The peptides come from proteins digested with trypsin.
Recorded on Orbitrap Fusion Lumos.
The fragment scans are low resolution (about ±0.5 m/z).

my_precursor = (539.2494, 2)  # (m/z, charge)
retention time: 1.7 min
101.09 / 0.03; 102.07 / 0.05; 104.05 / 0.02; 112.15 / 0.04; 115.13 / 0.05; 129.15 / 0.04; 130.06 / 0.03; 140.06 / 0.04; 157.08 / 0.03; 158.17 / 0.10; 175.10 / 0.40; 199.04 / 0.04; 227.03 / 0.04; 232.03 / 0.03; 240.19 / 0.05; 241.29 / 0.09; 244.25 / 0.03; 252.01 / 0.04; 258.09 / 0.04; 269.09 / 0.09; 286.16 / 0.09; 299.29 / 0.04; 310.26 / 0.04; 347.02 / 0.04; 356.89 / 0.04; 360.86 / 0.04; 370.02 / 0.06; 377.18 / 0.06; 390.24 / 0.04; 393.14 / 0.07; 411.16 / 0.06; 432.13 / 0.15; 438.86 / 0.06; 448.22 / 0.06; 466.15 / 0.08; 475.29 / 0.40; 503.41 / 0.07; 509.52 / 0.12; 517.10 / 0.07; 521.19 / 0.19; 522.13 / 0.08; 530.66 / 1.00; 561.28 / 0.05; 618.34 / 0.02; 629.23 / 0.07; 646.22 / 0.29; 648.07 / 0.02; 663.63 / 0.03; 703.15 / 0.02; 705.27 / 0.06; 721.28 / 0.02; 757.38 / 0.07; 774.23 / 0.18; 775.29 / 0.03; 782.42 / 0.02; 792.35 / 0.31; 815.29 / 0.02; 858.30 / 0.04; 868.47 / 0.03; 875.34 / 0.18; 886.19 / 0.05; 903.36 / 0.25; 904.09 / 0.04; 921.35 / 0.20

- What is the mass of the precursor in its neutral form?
  Evaluating 2 × (m/z − 1.00728) gives 1076.484 Da.

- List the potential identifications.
  RESGSEQER
Estimated confidence: high, 99%
Other possibilities: -

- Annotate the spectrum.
  129.15 is a1, 157.08 is y1-H2O, 175.10 is y1, 258.09 is a2, 269.09 is b2-NH3, 286.16 is b2, 432.13 is y3, 517.10 is b5, 530.66 is p-H2O(2+), 561.28 is y4, 629.23 is b6-NH3, 646.22 is b6, 705.27 is y6, 774.23 is b7, 792.35 is y7, 875.34 is a8, 903.36 is b8, 921.35 is y8

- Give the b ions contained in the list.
  b2, b5, b6, b7 and b8.

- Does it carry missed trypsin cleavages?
  1 left uncut: after R1.